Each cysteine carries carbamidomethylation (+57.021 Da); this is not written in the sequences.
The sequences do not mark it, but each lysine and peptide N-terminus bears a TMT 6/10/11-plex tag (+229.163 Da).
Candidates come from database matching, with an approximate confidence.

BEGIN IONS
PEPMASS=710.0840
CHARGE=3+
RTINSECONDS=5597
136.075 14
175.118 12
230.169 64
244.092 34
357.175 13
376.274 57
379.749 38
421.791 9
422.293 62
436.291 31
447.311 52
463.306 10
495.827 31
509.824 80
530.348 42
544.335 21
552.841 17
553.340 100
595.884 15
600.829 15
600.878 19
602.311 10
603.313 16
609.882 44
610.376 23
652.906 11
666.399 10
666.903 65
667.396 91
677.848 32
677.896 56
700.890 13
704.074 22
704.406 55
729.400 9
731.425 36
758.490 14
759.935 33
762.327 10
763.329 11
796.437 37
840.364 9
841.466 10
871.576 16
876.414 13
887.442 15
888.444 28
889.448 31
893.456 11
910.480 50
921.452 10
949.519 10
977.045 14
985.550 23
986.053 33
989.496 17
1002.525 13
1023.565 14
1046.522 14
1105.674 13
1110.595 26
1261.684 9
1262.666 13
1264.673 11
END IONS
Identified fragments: 136.08 (Imm-Y) | 230.17 (intact tag) | 244.09 (NE internal) | 357.18 (LNE internal) | 376.27 (y1) | 379.75 (b3^2+) | 436.29 (b4^2+) | 447.31 (y2) | 509.82 (b5^2+) | 544.34 (b6-18^2+) | 553.34 (b6^2+) | 600.88 (b7-18^2+) | 609.88 (b7^2+) | 610.38 (y3) | 666.90 (b8^2+) | 667.40 (y4) | 704.07 (prec-18^3+) | 704.41 (prec-17^3+) | 731.43 (b9^2+) | 758.49 (b3) | 759.94 (b10^2+) | 796.44 (y5) | 841.47 (b11^2+) | 871.58 (b4) | 893.46 (y6-17) | 910.48 (y6) | 1023.57 (y7) | 1105.67 (b6) | 1110.60 (y8)
Peptide: KGNIFSLNEGYAK
Est. probability: 0.99
Mods: only the fixed ones | Chemical formula: C89[13C]12H161N20[15N]3O26 | Calculated mass: 2127.2297 Da | Share of listed intensity explained: 62% | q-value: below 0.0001 | Species: Felis catus | Measured neutral mass: 2127.230 Da | Residues the ladder does not order: K1-N3

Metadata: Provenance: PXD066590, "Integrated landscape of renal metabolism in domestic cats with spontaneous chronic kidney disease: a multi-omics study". The sample derives from Felis catus. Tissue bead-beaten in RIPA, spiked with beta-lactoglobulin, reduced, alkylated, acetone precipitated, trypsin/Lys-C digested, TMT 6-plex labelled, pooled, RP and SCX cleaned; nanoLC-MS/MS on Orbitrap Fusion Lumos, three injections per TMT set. The proteins had been digested by trypsin. Acquisition instrument: Orbitrap Fusion Lumos.